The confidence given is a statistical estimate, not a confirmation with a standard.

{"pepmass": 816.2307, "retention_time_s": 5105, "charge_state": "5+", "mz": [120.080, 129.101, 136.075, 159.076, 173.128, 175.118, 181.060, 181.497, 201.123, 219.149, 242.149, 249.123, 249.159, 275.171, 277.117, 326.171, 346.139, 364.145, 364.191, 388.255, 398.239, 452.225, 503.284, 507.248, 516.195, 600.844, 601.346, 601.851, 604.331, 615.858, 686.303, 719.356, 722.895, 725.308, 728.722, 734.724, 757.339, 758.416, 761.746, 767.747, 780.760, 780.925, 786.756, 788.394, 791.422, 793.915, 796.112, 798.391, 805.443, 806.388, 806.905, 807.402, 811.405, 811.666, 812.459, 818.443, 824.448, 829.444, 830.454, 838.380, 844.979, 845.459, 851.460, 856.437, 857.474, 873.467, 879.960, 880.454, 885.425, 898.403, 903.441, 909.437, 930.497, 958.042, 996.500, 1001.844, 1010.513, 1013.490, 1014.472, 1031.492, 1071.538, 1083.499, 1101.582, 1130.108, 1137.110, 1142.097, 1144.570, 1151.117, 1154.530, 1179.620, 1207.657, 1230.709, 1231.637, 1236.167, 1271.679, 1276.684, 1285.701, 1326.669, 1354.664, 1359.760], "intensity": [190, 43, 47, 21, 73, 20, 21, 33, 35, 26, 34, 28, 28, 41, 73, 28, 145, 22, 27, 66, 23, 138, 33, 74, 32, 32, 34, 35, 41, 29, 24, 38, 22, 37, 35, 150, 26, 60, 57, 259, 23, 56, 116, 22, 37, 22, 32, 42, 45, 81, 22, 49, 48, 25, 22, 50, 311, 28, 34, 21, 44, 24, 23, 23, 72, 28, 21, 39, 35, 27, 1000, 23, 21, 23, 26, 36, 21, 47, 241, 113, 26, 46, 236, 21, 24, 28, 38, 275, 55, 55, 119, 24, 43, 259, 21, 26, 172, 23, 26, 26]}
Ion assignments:
y3: 275.17
y4: 388.26
y5: 503.28
y6: 604.33
y7: 719.36
y8: 806.39
y9: 903.44
y9^2: 452.23
y10: 1031.49
b2: 159.08
b13: 1230.71
b13^2: 615.86
b16^2: 780.93
b17^2: 844.98
b22^2: 1101.58
b22^3: 734.72
b23^2: 1151.12
b23^3: 767.75
b24^2: 1207.66
b24^3: 805.44
b25^2: 1236.17
b25^3: 824.45
b26^2: 1285.70
b26^3: 857.47
y1-H2O: 129.10
y2-NH3: 201.12
y9-H2O: 885.43
y10-H2O: 1013.49
y10-NH3: 1014.47
y10-H2O^2: 507.25
b9-H2O: 812.46
int. IQ: 242.15
int. FE-CO: 249.12
int. FE: 277.12
int. PSDTD: 516.20
immonium F: 120.08
Proposed sequence: SAASSKGKITLSVTQTKPETGEVIGVFESIQPSDTDLGAK, probability 0.99
Modified residues: none
Theoretical neutral mass: 4076.1165 Da
Explained intensity: 67%
Neutral mass: 4076.117 Da
Stretches of unproven order: S1-A2, A3-V13, T14-T16, P18-E22, F27-I30, G38-K40

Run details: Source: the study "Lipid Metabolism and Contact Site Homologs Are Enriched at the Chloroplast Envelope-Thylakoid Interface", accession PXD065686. Species of origin: Lathyrus oleraceus. The digest was prepared with trypsin. Tandem mass spectra were obtained on Orbitrap Eclipse.